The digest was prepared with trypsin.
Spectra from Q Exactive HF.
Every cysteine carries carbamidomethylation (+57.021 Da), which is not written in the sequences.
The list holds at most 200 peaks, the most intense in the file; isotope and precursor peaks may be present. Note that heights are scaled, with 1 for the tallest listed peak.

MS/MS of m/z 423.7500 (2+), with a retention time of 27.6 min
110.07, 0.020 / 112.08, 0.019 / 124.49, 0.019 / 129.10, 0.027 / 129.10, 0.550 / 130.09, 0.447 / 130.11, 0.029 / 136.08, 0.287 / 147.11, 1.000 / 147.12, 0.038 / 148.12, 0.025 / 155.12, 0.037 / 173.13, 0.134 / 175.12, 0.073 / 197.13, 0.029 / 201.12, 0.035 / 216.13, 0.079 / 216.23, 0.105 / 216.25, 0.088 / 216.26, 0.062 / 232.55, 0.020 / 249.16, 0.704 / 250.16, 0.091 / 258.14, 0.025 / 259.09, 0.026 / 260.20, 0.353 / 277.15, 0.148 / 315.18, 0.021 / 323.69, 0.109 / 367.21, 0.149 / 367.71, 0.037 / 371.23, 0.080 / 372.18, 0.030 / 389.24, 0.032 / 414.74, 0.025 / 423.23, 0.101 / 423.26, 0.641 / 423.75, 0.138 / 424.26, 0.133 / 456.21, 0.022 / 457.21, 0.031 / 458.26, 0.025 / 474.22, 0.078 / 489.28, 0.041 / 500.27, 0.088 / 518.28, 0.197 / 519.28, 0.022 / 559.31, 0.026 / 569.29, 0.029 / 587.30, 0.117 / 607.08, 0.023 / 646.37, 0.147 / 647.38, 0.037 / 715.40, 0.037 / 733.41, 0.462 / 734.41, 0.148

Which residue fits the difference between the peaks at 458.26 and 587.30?
Spacing 129.04 -> glutamate (E), residue mass 129.04.

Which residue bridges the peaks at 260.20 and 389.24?
The spacing comes out at 129.04. That corresponds to glutamate (E), residue mass 129.04.

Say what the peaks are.
147.11 [y1 +K], 260.20 [y2 +L], 389.24 [y3 +E], 518.28 [y4 +E], 646.37 [y5 +K], 323.69 [y5^2+], 733.41 [y6 +S], 367.21 [y6^2+], 201.12 [b2 +LS], 458.26 [b4 +KE], 587.30 [b5 +E], 129.10 [y1-H2O], 130.09 [y1-NH3], 371.23 [y3-H2O], 500.27 [y4-H2O], 315.18 [y5-NH3^2+], 715.40 [y6-H2O], 569.29 [b5-H2O], 173.13 [a2], 559.31 [a5], 414.74 [prec-H2O^2+], 423.75 [prec^2+], 216.13 [internal SK], 258.14 [internal KE], 259.09 [internal EE], 372.18 [internal EEL], 474.22 [internal SKEE], 130.11 [y1-H2O isotope], 148.12 [y1 isotope], 367.71 [y6^2+ isotope], 519.28 [y4 isotope], 647.38 [y5 isotope], 734.41 [y6 isotope]

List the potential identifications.
- LSKEELK - 0.99

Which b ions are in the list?
b2, b4 and b5.

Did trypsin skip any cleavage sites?
1 missed: after K3.

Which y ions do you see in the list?
y1, y2, y3, y4, y5 and y6.

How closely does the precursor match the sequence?
The calculated m/z is 423.7502, so the error is -0.5 ppm.